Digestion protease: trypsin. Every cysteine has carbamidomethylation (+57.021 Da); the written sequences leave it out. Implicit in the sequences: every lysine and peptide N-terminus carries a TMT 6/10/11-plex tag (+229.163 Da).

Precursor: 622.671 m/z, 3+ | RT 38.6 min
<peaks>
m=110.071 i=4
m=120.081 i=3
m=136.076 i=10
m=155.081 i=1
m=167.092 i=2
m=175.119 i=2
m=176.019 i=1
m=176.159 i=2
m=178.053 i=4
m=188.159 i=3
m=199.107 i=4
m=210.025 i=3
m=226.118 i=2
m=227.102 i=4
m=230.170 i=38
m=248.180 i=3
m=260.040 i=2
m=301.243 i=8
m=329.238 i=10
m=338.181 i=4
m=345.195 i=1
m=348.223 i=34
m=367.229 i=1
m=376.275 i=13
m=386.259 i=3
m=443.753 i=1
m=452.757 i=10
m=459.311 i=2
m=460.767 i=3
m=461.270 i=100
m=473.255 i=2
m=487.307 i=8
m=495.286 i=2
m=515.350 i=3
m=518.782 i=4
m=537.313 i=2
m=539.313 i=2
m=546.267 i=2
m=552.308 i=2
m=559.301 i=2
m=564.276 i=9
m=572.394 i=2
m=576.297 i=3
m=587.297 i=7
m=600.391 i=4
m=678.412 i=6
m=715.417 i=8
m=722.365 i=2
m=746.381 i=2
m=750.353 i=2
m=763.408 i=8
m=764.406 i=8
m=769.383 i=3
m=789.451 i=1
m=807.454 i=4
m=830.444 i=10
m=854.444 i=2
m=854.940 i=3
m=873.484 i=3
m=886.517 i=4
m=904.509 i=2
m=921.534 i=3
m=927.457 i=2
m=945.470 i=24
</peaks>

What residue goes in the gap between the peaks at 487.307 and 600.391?
Observed 113.084, residue mass 113.084, matched to leucine or isoleucine (L/I).

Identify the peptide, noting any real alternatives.
VGTIDDDPEYRK, very strong

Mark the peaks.
imm Y 136.08, PE-CO internal 199.11, PE internal 227.10, intact tag 230.17, a1 301.24, b1 329.24, y3²⁺ 348.22, y1 376.28, b2 386.26, y5-NH3²⁺ 452.76, a3 459.31, y5²⁺ 461.27, b3 487.31, y2-NH3 515.35, y6²⁺ 518.78, PEYR internal 546.27, a4 572.39, y7²⁺ 576.30, b4 600.39, y3-NH3 678.41, b5 715.42, y11²⁺ 769.38, y4-NH3 807.45, b6 830.44, y5-NH3 904.51, y5 921.53, b7-H2O 927.46, b7 945.47

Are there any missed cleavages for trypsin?
Missed cleavage count: 1; located after R11.